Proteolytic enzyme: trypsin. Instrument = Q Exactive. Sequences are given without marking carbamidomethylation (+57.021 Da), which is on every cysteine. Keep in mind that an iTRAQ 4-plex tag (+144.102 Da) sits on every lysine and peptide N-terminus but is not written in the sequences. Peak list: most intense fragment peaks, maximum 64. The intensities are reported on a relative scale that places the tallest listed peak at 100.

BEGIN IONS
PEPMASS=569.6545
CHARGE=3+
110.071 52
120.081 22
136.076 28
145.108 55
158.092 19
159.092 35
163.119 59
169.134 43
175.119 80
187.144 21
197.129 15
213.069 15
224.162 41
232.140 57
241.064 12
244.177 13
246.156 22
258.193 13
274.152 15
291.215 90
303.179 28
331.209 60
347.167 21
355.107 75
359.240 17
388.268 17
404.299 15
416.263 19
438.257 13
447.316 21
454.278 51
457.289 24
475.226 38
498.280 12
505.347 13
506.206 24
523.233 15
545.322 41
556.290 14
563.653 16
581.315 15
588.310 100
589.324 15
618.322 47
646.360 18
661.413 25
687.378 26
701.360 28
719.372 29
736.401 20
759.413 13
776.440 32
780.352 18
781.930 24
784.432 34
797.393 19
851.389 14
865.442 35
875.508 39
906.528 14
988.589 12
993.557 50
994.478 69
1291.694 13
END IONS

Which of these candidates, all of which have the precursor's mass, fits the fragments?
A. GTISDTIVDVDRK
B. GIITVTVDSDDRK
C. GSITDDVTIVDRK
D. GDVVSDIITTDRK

It's A: GTISDTIVDVDRK.

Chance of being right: 0.99
Matched peaks: cleaved tag (145.11), y2^2+ (224.16), y1 (291.22), b2 (303.18), y4^2+ (331.21), a3 (388.27), b3 (416.26), y6^2+ (438.26), y2 (447.32), y8^2+ (545.32), precursor-H2O^3+ (563.65), b5 (618.32), y4 (661.41), b6-H2O (701.36), b6 (719.37), y5-NH3 (759.41), y5 (776.44), y6 (875.51), y7 (988.59), y10 (1291.69)